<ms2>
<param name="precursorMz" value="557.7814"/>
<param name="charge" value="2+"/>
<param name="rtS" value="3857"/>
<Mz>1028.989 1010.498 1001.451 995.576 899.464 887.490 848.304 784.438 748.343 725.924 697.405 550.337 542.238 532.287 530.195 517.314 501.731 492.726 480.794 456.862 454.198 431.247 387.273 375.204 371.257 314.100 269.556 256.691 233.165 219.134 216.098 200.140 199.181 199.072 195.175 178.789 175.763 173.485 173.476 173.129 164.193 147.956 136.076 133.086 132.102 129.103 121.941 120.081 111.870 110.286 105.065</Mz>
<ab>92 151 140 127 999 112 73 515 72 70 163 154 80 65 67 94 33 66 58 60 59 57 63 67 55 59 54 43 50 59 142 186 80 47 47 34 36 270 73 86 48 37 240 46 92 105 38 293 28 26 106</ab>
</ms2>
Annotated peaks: y(1) 132.102, y(3) 387.273, y(4) 550.337, y(5) 697.405, y(6) 784.438, y(7) 899.464, b(2) 216.098, y(8)-NH3 1010.498, b(2)-NH3 199.072, b(3)-NH3 314.100, F immonium 120.081, Y immonium 136.076
Possible sequences:
1. SQDSFYRVL | confident, 99%
Modified residues: none
Formula: C50H75N13O16
Calculated monoisotopic mass: 1113.5455 Da
Matched intensity: 50%
Bond coverage: 6 of 8
Observed mass: 1113.548 Da

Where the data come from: The biological source of the sample is Homo sapiens. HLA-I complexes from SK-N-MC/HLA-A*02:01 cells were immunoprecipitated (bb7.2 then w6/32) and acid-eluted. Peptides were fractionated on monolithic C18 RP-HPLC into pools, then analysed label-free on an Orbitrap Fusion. Experimental condition: run type: fraction series; strain: SK-N-MC expressing HLA-A*02:01; material: cells; health: Ewing sarcoma; treatment: untreated; extract: HLA class I peptides (bb7.2 immunoprecipitation); fraction: 1. The experiment did not involve protease digestion of the sample. Acquired on Orbitrap Fusion.